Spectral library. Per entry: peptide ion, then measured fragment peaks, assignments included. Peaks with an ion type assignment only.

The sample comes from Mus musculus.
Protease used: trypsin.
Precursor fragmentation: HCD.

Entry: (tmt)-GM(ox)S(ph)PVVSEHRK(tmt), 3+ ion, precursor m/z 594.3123
102.06 73 E immonium
110.07 473 H immonium
112.09 97 R-NH3 immonium
230.17 999 tag ion
287.19 95 b1
335.22 608 y3++
376.28 400 y1
434.75 114 y5-NH3++
492.79 95 y6++
503.25 121 b3-H3PO4
561.65 257 precursor-H3PO4+++
572.98 104 precursor-CH4SO+++
590.86 860 y8++
Posterior probability: 98%